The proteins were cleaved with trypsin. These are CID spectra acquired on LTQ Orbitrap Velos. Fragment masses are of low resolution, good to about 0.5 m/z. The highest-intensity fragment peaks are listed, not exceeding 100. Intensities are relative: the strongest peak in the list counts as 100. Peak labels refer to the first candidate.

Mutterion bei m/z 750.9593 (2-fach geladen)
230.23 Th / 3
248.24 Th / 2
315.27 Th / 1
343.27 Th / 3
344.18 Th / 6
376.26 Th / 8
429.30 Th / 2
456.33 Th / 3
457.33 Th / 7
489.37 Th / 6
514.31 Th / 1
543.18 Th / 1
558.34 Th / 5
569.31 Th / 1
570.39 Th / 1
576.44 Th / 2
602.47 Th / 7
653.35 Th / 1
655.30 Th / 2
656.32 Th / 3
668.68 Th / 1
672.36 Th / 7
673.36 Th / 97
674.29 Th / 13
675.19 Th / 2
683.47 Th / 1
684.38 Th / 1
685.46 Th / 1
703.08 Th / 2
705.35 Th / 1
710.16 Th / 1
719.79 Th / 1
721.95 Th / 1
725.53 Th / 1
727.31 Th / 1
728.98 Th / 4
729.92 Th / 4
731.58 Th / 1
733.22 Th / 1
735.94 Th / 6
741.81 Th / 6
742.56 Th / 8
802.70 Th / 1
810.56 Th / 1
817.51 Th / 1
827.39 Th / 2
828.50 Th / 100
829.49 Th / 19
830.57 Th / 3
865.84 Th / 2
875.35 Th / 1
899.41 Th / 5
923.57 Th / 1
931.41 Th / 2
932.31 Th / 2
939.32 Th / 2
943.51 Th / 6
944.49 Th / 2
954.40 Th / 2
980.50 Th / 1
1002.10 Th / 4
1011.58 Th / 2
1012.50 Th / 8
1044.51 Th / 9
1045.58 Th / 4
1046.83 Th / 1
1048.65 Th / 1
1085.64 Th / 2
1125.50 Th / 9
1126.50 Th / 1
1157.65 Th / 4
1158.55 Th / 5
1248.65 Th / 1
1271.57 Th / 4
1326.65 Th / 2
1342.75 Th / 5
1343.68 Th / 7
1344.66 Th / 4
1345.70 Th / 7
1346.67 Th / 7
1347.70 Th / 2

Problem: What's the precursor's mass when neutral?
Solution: Using (m/z − 1.00728) × 2, the mass is 1499.904 Da.

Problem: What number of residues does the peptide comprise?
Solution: 9 amino acid residues.

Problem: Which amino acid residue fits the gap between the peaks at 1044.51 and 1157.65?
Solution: It works out to 113.14, which fits leucine or isoleucine (L/I) (residue mass 113.08).

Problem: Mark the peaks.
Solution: y1 = 376.26, y2 = 489.37, y3 = 602.47, y5 = 828.50, y6 = 943.51, y7 = 1044.51, y8 = 1157.65, b1 = 344.18, b2 = 457.33, b3 = 558.34, b4 = 673.36, b6 = 899.41, b7 = 1012.50, b8 = 1125.50, b4-H2O = 655.30, b4-NH3 = 656.32, a2 = 429.30, b4 isotope = 674.29, y5 isotope = 829.49, y6 isotope = 944.49, y7 isotope = 1045.58, b8 isotope = 1126.50

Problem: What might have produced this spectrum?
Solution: (tmt)-NLTDPELIK(tmt) [99%]

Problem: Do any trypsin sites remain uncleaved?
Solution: None were missed.